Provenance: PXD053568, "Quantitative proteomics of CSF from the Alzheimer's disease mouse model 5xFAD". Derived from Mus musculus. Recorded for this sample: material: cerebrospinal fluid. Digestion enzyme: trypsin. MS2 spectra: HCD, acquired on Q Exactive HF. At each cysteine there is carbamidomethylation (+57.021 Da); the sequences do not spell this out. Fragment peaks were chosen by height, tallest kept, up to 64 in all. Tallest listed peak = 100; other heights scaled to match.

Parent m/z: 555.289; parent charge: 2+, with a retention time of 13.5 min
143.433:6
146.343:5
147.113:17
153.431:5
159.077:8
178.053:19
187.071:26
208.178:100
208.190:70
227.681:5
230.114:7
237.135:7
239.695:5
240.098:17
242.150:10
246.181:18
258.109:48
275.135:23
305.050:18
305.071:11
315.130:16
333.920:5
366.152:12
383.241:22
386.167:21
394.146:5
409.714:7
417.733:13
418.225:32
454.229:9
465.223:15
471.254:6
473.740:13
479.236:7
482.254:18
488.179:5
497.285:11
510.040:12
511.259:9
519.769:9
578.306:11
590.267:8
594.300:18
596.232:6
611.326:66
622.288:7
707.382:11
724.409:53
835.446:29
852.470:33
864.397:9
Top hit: AGEQINNHVK
Conf.: 0.99
Other possibilities: none
Elemental formula: C46H76N16O16
Bonds covered: 8 of 9
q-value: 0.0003
Precursor neutral mass: 1108.563 Da
Matched peaks:
143.433:6 "?"
146.343:5 "?"
147.113:17 "y1"
153.431:5 "?"
159.077:8 "int(GE-CO)"
178.053:19 "?"
187.071:26 "int(GE)"
208.178:100 "?"
208.190:70 "?"
227.681:5 "?"
230.114:7 "a3"
237.135:7 "int(HV)"
239.695:5 "?"
240.098:17 "b3-H2O"
242.150:10 "int(QI)"
246.181:18 "y2"
258.109:48 "b3"
275.135:23 "?"
305.050:18 "?"
305.071:11 "?"
315.130:16 "int(GEQ)"
333.920:5 "?"
366.152:12 "int(NNH)"
383.241:22 "y3"
386.167:21 "b4"
394.146:5 "?"
409.714:7 "?"
417.733:13 "?"
418.225:32 "y7-NH3++"
454.229:9 "?"
465.223:15 "int(NNHV)"
471.254:6 "?"
473.740:13 "?"
479.236:7 "int(INNH)"
482.254:18 "y8-H2O++"
488.179:5 "?"
497.285:11 "y4"
510.040:12 "?"
511.259:9 "y9-NH3++"
519.769:9 "y9++"
578.306:11 "?"
590.267:8 "?"
594.300:18 "y5-NH3"
596.232:6 "?"
611.326:66 "y5"
622.288:7 "?"
707.382:11 "y6-NH3"
724.409:53 "y6"
835.446:29 "y7-NH3"
852.470:33 "y7"
864.397:9 "b8"